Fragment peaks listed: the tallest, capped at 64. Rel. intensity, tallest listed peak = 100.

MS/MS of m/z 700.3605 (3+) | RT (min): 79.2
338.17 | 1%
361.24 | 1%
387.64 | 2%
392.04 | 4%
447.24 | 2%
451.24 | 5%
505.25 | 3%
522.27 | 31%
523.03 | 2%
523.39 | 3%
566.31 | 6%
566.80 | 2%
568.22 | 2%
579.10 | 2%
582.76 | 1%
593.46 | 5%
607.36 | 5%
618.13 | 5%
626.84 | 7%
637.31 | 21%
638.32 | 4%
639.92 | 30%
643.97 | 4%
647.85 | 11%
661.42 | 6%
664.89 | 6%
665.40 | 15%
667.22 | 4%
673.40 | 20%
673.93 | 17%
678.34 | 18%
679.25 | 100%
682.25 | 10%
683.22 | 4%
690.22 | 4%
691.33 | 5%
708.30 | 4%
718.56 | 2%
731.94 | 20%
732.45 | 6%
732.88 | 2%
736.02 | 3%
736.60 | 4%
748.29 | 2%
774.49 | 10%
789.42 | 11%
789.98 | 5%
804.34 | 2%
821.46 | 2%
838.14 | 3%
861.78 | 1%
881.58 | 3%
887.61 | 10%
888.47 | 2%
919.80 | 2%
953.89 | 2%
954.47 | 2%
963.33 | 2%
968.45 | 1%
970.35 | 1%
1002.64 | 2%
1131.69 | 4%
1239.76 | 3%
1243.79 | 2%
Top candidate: [+304.2071]-AADVILDEM[+15.9949]LADPSYR
Estimated probability: 0.99
Also possible: none
Modified residues: a TMTpro tag on the N-terminus and oxidation on M9; Elemental formula: C85[13C]7H148N20[15N]2O31S; Calculated mass: 2098.0577 Da; Mass error: +0.9 ppm; Explained intensity: 37%; Protein: Phosphoenolpyruvate carboxylase (ppc, A0A291Q9V6); Position in protein: 539-554; Taxon: Streptomyces formicae; Residues the ladder does not order: A1-V4, Y15-R16
What each peak is:
522.27  y4+
637.31  y5+
708.30  y6+
821.46  y7+
968.45  y8+
661.42  b4+
774.49  b5+
887.61  b6+
1002.64  b7+
1131.69  b8+
566.31  b8++
639.92  b9++
731.94  b11++
789.42  b12++
838.14  b13++
881.58  b14++
505.25  y4-NH3+
691.33  y6-NH3+
638.32  y5+ 13C
888.47  b6+ 13C

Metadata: Sample source (organism): Streptomyces formicae. The sample: material: whole-cell biomass; medium: SFM agar; time: 5 days growth. Protease: trypsin. Acquisition details: instrument Orbitrap Eclipse, fragmentation CID. Low-resolution MS/MS; allow 0.5 m/z on fragment masses.